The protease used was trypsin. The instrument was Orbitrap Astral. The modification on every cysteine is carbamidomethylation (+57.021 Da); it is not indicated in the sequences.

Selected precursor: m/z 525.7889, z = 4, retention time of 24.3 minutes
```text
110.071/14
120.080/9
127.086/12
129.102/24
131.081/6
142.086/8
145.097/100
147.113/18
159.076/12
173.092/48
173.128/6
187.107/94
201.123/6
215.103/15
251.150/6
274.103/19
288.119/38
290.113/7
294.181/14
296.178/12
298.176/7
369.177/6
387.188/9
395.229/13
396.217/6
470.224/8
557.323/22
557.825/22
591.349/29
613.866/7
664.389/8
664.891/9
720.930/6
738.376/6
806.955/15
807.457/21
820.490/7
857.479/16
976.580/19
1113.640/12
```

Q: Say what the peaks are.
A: y1 +K = 147.113, y2 +F = 294.181, y3 +T = 395.229, y5 +PV = 591.349, y5++ = 296.178, y7 +TK = 820.490, y9 +GV = 976.580, y10 +H = 1113.640, y10++ = 557.323, y11++ +L = 613.866, y12++ +T = 664.389, y13++ +L = 720.930, y15++ +GD = 806.955, y16++ +T = 857.479, b2 +TA = 173.092, b3 +D = 288.119, b4 +V = 387.188, y1-H2O = 129.102, b4-H2O = 369.177, b5-H2O = 470.224, a2 = 145.097, internal-TG-CO = 131.081, internal-TG = 159.076, internal-VT-CO = 173.128, internal-DV-CO = 187.107, internal-VT = 201.123, internal-DV = 215.103, internal-LH = 251.150, internal-TGD = 274.103, internal-PVT = 298.176, immonium H = 110.071, immonium F = 120.080, y10++ 13C = 557.825, y12++ 13C = 664.891, y15++ 13C = 807.457

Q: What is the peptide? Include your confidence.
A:
- TADVTGDLTLHGVTKPVTFK: 99%